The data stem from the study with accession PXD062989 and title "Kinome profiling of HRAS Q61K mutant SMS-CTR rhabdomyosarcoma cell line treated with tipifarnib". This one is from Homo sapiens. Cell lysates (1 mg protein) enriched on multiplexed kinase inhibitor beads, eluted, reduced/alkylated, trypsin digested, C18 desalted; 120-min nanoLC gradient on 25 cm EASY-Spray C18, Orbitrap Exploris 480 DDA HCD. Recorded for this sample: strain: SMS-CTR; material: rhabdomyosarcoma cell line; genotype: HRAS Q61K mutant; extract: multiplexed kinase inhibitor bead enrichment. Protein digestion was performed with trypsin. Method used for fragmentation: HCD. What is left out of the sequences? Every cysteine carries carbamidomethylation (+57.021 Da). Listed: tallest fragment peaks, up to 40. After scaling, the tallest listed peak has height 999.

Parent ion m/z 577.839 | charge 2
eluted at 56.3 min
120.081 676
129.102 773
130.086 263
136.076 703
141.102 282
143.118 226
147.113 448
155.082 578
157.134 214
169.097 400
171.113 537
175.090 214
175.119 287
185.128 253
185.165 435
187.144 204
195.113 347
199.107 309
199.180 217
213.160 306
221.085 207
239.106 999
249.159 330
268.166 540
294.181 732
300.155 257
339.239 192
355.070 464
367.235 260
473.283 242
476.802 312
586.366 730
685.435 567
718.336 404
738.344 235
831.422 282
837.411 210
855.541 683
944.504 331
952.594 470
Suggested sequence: MAPGLVIQAVR - confident, 99%
Mods: none
Explained intensity: 27%
Bond coverage: 6 of 10
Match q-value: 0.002
Neutral mass: 1153.663 Da
Peptide ends: one end was not made by the enzyme
Order not shown by the fragments: M1-A2, G4-L5, Q8-V10
Interpreted peaks: y1 at 175.119 | y4 at 473.283 | y5 at 586.366 | y6 at 685.435 | y8 at 855.541 | y9 at 952.594 | y9++ at 476.802 | a2 at 175.090 | internal PGL at 268.166 | internal PGLV at 367.235